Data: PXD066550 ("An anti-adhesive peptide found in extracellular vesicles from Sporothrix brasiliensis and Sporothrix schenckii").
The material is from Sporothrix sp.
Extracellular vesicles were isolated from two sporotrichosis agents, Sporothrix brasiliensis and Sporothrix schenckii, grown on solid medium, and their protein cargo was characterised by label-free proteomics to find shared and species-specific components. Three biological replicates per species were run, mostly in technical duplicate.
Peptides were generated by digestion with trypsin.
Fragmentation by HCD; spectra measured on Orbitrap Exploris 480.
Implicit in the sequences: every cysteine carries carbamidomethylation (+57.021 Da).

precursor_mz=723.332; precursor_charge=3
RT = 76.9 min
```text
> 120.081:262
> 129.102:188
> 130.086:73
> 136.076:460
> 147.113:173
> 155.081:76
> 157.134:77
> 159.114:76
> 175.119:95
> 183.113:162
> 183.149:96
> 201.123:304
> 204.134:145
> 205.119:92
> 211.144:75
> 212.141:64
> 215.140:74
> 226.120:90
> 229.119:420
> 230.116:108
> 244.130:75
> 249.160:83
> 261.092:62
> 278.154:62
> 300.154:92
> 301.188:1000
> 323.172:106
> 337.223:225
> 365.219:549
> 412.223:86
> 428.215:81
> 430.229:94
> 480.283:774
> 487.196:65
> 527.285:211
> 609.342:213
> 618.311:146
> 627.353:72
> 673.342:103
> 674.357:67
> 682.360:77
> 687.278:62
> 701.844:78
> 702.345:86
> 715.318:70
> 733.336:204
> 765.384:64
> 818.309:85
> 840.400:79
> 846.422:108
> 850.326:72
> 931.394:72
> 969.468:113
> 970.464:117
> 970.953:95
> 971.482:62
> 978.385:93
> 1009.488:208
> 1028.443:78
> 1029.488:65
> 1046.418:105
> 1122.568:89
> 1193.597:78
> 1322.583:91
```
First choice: LDMEAYDHAIYIDTSEPGK [probable]; else LDM(+15.99)EAFDHAIYIDTSEPGK [unlikely]
Another sequence also explains some of the peaks.
Monoisotopic mass: 2166.9780 Da
Share of listed intensity explained: 45%
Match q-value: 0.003
Precursor neutral mass: 2166.974 Da
Assignments, assuming the first: 147.113 y1+; 204.134 y2+; 301.188 y3+; 430.229 y4+; 618.311 y6+; 733.336 y7+; 846.422 y8+; 1009.488 y9+; 1122.568 y10+; 1193.597 y11+; 840.400 y15++; 229.119 b2+; 1046.418 b9+; 1322.583 b11+; 129.102 y1-H2O+; 130.086 y1-NH3+; 412.223 y4-H2O+; 201.123 a2+; 155.081 internal-PG; 261.092 internal-ME; 487.196 internal-AYDH; 136.076 imm Y